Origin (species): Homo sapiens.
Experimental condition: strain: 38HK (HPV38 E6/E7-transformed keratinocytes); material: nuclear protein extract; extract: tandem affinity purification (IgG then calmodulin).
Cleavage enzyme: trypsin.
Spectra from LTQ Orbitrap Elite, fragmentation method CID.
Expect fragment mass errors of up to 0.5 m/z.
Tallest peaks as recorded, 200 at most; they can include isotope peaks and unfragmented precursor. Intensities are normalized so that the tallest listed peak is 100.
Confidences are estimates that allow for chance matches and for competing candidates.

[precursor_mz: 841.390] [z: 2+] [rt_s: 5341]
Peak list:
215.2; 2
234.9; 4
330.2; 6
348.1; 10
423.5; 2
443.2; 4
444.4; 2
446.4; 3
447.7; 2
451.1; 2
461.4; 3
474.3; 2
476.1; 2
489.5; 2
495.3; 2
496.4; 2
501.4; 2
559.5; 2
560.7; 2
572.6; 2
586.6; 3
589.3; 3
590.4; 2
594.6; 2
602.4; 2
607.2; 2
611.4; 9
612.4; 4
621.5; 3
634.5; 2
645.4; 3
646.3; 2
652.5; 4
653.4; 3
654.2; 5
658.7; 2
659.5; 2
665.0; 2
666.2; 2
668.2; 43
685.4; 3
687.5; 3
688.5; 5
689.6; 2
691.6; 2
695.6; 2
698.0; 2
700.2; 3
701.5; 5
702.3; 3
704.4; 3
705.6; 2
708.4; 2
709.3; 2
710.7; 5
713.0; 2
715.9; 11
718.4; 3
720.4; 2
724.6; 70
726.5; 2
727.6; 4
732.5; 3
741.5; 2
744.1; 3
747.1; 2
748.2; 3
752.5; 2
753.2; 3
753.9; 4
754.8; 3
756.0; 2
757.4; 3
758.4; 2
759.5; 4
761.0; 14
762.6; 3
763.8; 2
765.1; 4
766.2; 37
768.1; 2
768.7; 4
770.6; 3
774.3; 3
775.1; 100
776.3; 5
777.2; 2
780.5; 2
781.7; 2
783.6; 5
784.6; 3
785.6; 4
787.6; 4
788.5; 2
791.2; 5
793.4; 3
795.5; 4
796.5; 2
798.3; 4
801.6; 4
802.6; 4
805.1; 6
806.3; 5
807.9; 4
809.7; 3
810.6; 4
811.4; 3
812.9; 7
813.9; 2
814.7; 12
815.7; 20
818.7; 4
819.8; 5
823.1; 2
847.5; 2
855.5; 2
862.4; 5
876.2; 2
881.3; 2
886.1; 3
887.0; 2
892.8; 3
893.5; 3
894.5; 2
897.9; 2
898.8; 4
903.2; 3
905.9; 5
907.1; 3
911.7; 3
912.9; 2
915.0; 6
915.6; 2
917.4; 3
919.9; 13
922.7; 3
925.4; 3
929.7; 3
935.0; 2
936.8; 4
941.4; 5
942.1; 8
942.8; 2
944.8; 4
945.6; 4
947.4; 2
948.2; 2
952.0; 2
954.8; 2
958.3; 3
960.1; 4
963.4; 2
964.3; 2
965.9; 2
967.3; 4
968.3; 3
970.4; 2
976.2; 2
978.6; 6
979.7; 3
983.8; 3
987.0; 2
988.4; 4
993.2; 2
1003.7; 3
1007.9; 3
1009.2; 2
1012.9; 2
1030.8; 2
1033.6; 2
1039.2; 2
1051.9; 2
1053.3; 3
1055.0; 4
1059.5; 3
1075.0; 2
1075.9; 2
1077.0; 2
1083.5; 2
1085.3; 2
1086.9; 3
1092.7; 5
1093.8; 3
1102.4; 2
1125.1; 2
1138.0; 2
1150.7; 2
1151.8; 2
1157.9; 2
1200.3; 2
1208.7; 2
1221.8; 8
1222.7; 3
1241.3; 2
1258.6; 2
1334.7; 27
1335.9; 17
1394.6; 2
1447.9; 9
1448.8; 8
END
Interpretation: RGLFDEEMNEILTD [almost certain]
Chemical formula: C71H112N18O27S
Share of listed intensity explained: 40%
Cleavages seen: 6 of 13
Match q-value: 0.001
Source protein: Plectin (PLEC, Q15149)
Protein's organism: Homo sapiens
Precursor neutral mass: 1680.765 Da
Peptide ends: one end was not made by the enzyme
Residues whose order the peaks leave open: R1-M8
Fragment annotation: y3 +LTD 348.1 | y4 +I 461.4 | y6 +NE 704.4 | b8 978.6 | b9 +N 1092.7 | b10 +E 1221.8 | b10 2+ 611.4 | b11 +I 1334.7 | b11 2+ 668.2 | b12 +L 1447.9 | b12 2+ 724.6 | b13 2+ +T 775.1 | b6-NH3 701.5 | b13-H2O 2+ 766.2 | b8 13C 979.7 | b10 13C 1222.7 | b11 13C 1335.9 | b12 13C 1448.8